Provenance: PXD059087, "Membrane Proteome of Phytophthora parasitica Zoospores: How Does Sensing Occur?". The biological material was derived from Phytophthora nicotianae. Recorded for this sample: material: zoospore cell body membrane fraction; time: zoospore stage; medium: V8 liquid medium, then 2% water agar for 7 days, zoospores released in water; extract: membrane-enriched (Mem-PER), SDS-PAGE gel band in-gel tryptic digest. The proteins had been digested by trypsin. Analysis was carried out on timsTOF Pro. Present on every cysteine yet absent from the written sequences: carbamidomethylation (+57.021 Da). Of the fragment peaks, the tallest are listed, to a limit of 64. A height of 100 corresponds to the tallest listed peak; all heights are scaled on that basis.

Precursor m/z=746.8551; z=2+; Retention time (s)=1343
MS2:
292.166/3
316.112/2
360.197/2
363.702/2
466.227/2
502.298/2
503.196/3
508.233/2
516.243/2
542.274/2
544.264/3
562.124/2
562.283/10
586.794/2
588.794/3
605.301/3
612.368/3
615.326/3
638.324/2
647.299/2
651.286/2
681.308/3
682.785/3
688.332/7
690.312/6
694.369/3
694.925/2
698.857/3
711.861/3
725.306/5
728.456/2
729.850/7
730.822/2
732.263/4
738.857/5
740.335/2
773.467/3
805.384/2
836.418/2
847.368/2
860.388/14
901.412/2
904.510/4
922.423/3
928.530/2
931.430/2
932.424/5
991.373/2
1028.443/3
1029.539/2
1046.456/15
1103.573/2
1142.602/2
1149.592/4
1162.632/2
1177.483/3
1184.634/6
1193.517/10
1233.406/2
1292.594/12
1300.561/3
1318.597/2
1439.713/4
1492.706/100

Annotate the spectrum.
y3 at 360.197, y5-H2O at 516.243, b5 at 562.283, b6-H2O at 615.326, y14-H2O²⁺ at 681.308, y7 at 688.332, y14²⁺ at 690.312, b8 at 805.384, y9 at 860.388, y10 at 931.430, y11-H2O at 1028.443, y11 at 1046.456, y12 at 1193.517, y13 at 1292.594, b14-H2O at 1300.561, b14 at 1318.597, precursor at 1492.706

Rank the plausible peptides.
ISVFDADGPGSSANR
Probability correct: 0.99
Competing matches: n/a

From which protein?
C2 domain-containing protein (L916_00443, W2JWY2), residues 545 to 559; it is shared, with other genes numbering 5.

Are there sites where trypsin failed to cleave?
No.

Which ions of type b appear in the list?
b5, b8 and b14.